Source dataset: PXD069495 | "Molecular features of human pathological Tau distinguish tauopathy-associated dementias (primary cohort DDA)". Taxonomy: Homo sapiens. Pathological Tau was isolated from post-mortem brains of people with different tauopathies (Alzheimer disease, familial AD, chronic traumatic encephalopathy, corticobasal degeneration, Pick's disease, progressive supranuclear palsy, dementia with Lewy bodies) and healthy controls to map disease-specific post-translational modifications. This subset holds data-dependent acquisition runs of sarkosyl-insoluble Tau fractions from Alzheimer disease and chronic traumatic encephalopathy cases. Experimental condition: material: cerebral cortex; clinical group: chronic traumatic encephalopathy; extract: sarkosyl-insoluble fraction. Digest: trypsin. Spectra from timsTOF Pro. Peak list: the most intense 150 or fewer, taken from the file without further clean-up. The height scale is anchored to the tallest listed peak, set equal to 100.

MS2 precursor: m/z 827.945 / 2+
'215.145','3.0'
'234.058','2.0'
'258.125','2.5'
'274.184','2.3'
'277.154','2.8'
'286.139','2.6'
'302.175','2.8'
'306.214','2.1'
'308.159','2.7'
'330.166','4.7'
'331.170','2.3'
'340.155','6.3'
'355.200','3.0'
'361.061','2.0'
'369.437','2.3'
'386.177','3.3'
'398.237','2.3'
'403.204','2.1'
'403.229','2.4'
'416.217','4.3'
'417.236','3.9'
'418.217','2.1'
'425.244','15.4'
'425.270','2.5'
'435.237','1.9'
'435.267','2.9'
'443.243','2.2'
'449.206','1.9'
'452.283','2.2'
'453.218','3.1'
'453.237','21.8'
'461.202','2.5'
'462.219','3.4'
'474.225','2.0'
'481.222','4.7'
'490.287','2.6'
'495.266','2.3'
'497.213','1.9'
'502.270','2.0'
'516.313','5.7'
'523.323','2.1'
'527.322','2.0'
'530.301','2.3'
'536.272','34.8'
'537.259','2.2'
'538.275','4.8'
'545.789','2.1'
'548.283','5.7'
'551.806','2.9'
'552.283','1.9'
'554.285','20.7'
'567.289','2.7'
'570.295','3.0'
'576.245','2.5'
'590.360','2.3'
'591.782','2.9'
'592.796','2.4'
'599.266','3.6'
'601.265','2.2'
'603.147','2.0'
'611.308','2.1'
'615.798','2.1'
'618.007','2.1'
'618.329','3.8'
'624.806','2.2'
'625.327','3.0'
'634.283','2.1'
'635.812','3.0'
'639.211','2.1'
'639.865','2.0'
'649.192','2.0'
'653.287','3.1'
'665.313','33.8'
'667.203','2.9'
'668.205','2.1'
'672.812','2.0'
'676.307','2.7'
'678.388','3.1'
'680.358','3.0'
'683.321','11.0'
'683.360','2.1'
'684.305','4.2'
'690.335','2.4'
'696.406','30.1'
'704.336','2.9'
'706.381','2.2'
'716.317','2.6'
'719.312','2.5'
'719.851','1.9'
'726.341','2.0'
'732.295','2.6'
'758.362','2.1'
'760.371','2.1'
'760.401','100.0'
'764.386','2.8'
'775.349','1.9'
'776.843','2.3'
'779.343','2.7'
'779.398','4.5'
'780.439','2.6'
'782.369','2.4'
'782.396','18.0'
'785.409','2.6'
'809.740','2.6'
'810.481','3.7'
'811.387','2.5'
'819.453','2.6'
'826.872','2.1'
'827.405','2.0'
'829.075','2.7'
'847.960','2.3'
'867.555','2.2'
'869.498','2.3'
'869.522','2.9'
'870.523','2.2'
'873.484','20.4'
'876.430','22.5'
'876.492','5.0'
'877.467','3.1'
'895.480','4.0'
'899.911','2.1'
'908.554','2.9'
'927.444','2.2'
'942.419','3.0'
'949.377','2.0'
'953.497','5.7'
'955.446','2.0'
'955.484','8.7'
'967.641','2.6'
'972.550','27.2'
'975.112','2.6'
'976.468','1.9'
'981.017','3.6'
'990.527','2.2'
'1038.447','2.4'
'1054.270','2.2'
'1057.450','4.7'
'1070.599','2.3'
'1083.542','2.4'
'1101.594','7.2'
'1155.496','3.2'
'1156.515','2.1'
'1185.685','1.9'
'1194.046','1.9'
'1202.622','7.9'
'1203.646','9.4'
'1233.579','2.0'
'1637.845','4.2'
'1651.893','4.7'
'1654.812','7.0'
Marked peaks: y2 (274.184), y3 (403.229), y4 (516.313), y6 (760.401), y7 (873.484), y8 (972.550), y9 (1101.594), y10 (1202.622), b3 (340.155), b4 (453.237), b5 (554.285), b6 (683.321), b7 (782.396), b8 (895.480), y6-CH4SO (696.406), y8-CH4SO (908.554), b5-H2O (536.272), b5-NH3 (537.259), b6-H2O (665.313), b7-H2O (764.386), b8-H2O (877.467), int TEV (330.166), int TEV 13C (331.170)
Candidate peptides:
  (pyro)-QEVITEVIPM(ox)LEVR (0.99)
Chemical formula: C73H123N17O24S
Explained intensity: 49%
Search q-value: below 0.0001
Protein: Syntaxin-binding protein 5 (STXBP5, Q5T5C0)
Protein's organism: Homo sapiens
Neutral mass: 1653.875 Da
Order taken from the database: Q1-V3, P9-M10, V13-R14